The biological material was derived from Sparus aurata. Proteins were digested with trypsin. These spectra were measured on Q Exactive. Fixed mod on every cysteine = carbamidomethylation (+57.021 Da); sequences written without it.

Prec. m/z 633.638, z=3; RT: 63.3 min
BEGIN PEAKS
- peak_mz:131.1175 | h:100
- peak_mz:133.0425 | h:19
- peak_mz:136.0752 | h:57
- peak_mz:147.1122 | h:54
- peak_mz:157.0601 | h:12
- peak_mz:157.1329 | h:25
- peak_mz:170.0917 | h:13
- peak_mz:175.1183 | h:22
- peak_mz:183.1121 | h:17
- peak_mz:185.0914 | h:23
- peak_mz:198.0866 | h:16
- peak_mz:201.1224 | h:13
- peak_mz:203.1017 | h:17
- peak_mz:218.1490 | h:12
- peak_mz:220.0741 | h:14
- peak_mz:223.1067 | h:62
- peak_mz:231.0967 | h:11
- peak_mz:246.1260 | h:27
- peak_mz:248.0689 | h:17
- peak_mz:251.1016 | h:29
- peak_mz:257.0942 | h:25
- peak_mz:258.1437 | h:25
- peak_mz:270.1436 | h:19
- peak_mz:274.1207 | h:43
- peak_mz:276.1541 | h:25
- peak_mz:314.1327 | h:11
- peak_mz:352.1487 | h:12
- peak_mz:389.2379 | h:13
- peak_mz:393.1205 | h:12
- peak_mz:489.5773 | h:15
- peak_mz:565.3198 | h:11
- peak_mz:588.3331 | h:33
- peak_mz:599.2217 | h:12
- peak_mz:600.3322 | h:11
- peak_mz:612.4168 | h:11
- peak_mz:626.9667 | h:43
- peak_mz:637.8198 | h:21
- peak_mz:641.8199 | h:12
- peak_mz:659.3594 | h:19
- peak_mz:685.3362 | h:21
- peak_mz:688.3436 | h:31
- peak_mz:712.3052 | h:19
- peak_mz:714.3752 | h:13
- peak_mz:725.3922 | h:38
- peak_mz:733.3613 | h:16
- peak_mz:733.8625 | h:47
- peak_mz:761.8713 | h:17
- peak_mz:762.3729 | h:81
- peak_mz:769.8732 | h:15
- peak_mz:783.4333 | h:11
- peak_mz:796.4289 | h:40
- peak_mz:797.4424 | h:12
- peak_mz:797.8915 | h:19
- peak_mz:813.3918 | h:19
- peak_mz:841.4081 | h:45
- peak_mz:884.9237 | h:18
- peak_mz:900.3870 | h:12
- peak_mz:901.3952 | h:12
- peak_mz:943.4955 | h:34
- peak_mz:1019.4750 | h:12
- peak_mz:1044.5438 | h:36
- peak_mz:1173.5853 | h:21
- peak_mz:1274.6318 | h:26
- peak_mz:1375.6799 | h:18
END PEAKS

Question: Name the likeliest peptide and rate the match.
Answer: LCSYTTETFAHAQIEK
ID confidence: 99%

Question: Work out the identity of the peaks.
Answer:
133.0425: imm. C(cam)
136.0752: imm. Y
147.1122: y1+
246.1260: a2+
258.1437: y2-H2O+
274.1207: b2+
276.1541: y2+
352.1487: internal SYT
389.2379: y3+
588.3331: y5+
637.8198: y11++
688.3436: y12++
725.3922: y6+
769.8732: y13++
796.4289: y7+
813.3918: y14++
943.4955: y8+
1044.5438: y9+
1173.5853: y10+
1274.6318: y11+
1375.6799: y12+

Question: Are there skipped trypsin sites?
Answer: None present.